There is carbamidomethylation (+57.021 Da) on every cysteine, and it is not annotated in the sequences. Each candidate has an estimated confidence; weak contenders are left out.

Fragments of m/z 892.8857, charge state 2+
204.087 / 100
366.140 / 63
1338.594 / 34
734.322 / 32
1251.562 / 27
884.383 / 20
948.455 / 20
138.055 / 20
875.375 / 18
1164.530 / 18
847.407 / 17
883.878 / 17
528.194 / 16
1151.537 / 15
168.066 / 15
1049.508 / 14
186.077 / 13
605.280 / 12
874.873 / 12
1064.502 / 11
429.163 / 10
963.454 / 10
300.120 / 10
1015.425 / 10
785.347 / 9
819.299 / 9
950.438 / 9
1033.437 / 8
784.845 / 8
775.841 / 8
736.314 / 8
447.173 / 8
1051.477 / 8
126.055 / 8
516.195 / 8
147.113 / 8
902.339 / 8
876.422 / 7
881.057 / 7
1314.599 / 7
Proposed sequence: ESTESSN(+0.98)TTIEDEDVK (0.99)
PTMs: deamidation on N7
Theoretical neutral mass: 1783.7483 Da
Error: +4.8 ppm
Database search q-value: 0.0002
Neutral mass: 1783.757 Da
Order not fixed by the main ion series: E1-S2, T3-E4, D12-V15
Explained peaks:
| m/z | ion |
|---|---|
| 147.113 | y1 +K |
| 605.280 | y5 |
| 734.322 | y6 +E |
| 847.407 | y7 +I |
| 948.455 | y8 +T |
| 1049.508 | y9 +T |
| 1164.530 | y10 +N(+0.98) |
| 1251.562 | y11 +S |
| 1338.594 | y12 +S |
| 784.845 | y14++ +TE |
| 447.173 | b4 |
| 775.841 | y14-H2O++ |
| 300.120 | b3-H2O |
| 429.163 | b4-H2O |
| 516.195 | b5-H2O |
| 819.299 | b8-H2O |
| 1033.437 | b10-H2O |
| 883.878 | precursor-H2O++ |
| 785.347 | y14++ 13C |
| 884.383 | precursor-H2O++ 13C |

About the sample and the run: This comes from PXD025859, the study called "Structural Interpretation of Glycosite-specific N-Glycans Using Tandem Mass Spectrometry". The study develops StrucGP, an algorithm for interpreting site-specific N-glycan structures on intact glycopeptides from tandem mass spectra. Intact glycopeptides from mouse brain, Drosophila cells and a mixture of four standard glycoproteins were analysed, using different combinations of desalting and enrichment columns and exoglycosidase digestions (sialidase, fucosidase, hexosaminidase, galactosidase) to validate the structure assignments. Recorded for this sample: organism: Mus musculus; material: brain; treatment: sialidase. The proteins had been digested by trypsin. The peptide ions were fragmented by HCD; the mass spectrometer was Orbitrap Fusion Lumos.